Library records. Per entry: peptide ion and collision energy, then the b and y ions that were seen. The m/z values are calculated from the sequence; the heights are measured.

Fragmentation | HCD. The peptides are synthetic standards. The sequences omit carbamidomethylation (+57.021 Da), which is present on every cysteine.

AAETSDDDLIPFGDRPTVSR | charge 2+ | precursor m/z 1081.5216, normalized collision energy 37
-----
1. 143.081[220] b2
2. 175.119[460] y1
3. 262.151[80] y2
4. 272.124[160] b3
5. 361.219[60] y3
6. 373.172[80] b4
7. 462.267[40] y4
8. 559.320[619] y5
9. 566.299[699] y10^2
10. 622.841[140] y11^2
11. 679.383[999] y12^2
12. 715.421[320] y6
13. 736.896[579] y13^2
14. 794.410[360] y14^2
15. 805.285[180] b8
16. 918.369[90] b9
17. 945.963[70] y17^2
18. 1131.591[170] y10
19. 1603.724[40] b15
-----

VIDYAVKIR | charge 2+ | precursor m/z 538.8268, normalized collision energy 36
-----
1. 175.119[759] y1
2. 213.160[140] b2
3. 288.203[40] y2
4. 328.187[130] b3
5. 375.237[70] y6^2
6. 416.298[110] y3
7. 432.751[30] y7^2
8. 515.366[240] y4
9. 586.404[310] y5
10. 661.356[110] b6
11. 749.467[420] y6
12. 864.494[999] y7
13. 977.578[100] y8
-----

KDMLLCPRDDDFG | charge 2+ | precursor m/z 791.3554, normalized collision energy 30
-----
1. 223.108[80] y2
2. 244.129[430] b2
3. 375.170[260] b3
4. 488.254[280] b4
5. 565.278[70] b9^2
6. 601.338[230] b5
7. 622.792[170] b10^2
8. 680.305[470] b11^2
9. 724.290[40] y6
10. 753.839[100] b12^2
11. 761.368[130] b6
12. 821.342[809] y7
13. 981.373[999] y8
14. 1094.457[959] y9
15. 1207.541[400] y10
16. 1338.582[340] y11
17. 1359.603[30] b11
18. 1453.609[260] y12
-----

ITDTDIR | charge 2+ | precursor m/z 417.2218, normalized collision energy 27
-----
1. 175.119[50] y1
2. 215.139[170] b2
3. 288.203[539] y2
4. 310.156[20] y5^2
5. 403.230[20] y3
6. 504.278[220] y4
7. 619.305[789] y5
8. 720.352[999] y6
-----

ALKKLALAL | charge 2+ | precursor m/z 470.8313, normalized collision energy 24
-----
1. 132.102[320] y1
2. 185.128[500] b2
3. 203.139[619] y2
4. 313.223[50] b3
5. 316.223[60] y3
6. 369.765[220] b7^2
7. 378.771[380] y7^2
8. 387.260[30] y4
9. 405.284[809] b8^2
10. 435.313[230] y8^2
11. 441.318[50] b4
12. 500.344[20] y5
13. 554.402[300] b5
14. 625.440[999] b6
15. 628.439[260] y6
16. 738.524[829] b7
17. 756.534[659] y7
18. 809.561[450] b8
-----